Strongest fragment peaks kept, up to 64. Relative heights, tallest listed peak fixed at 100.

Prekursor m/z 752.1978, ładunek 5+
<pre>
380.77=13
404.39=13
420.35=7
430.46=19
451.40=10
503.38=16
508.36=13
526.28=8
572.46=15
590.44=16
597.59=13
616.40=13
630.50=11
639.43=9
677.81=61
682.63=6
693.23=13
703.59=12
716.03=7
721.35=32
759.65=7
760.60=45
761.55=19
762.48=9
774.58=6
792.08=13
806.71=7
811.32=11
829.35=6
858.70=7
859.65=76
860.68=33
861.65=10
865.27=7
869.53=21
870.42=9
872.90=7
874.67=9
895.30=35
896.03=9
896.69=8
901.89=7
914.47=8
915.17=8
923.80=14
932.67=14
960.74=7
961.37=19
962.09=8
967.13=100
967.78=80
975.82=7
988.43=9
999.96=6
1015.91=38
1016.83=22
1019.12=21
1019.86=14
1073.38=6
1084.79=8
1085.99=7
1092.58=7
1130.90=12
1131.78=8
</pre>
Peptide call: [+304.2054]-VVSIGVPVSELLDDPSGPAGSLTSVEFC[+57.0215]GGTHLR
Confidence: 90%
Molecular formula: C157[13C]7H266N43[15N]O54S | Calculated monoisotopic mass: 3755.9347 Da | Share of listed intensity explained: 53% | Bond coverage: 15 of 33 | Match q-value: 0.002 | Measured neutral mass: 3755.953 Da
Fragment annotation:
<pre>
380.77=13 ?
404.39=13 b1
420.35=7 ?
430.46=19 ?
451.40=10 ?
503.38=16 b2
508.36=13 y4-H2O
526.28=8 y4
572.46=15 b3-H2O
590.44=16 b3
597.59=13 ?
616.40=13 ?
630.50=11 ?
639.43=9 ?
677.81=61 y20+++
682.63=6 y12++
693.23=13 ?
703.59=12 b4
716.03=7 ?
721.35=32 ?
759.65=7 ?
760.60=45 b5
761.55=19 b5 isotope
762.48=9 ?
774.58=6 ?
792.08=13 y23+++
806.71=7 ?
811.32=11 ?
829.35=6 ?
858.70=7 ?
859.65=76 b6
860.68=33 b6 isotope
861.65=10 ?
865.27=7 ?
869.53=21 ?
870.42=9 ?
872.90=7 ?
874.67=9 ?
895.30=35 y17++
896.03=9 ?
896.69=8 ?
901.89=7 ?
914.47=8 y18-H2O++
915.17=8 ?
923.80=14 y18++
932.67=14 ?
960.74=7 ?
961.37=19 ?
962.09=8 ?
967.13=100 y19++
967.78=80 ?
975.82=7 ?
988.43=9 ?
999.96=6 ?
1015.91=38 y20++
1016.83=22 ?
1019.12=21 y30+++
1019.86=14 ?
1073.38=6 y21++
1084.79=8 ?
1085.99=7 ?
1092.58=7 ?
1130.90=12 y22++
1131.78=8 ?
</pre>

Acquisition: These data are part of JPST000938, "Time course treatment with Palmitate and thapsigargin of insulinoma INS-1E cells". The material is from Rattus rattus. Conditions of this sample: material: INS-1E insulinoma cells; strain: INS-1E. The protease used was trypsin. MS instrument: LTQ Orbitrap Velos | fragmentation: CID. Fragment masses are of low resolution, good to about 0.5 m/z.